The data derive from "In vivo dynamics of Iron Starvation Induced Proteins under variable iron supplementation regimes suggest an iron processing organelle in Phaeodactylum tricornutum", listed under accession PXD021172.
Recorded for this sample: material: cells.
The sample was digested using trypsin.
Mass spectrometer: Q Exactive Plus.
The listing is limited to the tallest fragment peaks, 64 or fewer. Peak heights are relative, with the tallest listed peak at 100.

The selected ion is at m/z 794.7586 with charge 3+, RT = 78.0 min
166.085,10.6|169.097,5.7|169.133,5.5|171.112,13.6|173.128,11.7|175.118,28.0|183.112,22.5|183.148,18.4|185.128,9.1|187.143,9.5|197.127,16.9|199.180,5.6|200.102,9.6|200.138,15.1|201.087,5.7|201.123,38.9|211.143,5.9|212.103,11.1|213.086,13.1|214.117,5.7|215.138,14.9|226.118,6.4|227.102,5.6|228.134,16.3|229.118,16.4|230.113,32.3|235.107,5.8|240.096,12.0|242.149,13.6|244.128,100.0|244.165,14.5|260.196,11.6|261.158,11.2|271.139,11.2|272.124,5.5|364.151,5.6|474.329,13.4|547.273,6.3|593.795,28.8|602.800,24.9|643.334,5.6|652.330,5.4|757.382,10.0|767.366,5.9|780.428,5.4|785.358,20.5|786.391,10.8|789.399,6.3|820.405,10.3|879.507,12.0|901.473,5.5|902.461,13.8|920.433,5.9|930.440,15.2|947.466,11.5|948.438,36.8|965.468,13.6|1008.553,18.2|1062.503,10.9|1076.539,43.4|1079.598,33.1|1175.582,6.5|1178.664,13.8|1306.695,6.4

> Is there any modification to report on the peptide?
No, none.

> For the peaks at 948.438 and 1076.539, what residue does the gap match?
Gap of 128.101 observed, consistent with residue mass 128.095 for lysine (K).

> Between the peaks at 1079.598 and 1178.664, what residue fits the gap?
The gap comes to 99.066. The residue that fits is valine (V), residue mass 99.068.

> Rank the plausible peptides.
{"EQLREEYKQVAEYLETLLK": "very strong, 99%"}

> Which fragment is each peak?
{"y3 2+": 187.14, "a2": 230.11, "b2-H2O": 240.10, "y2": 260.20, "int AEY": 364.15, "y4": 474.33, "b9-H2O 2+": 593.80, "b9 2+": 602.80, "b10-H2O 2+": 643.33, "b10 2+": 652.33, "b6-H2O": 767.37, "y7": 879.51, "b7-H2O": 930.44, "b7": 948.44, "y8": 1008.55, "b8": 1076.54, "y9": 1079.60, "y10": 1178.66}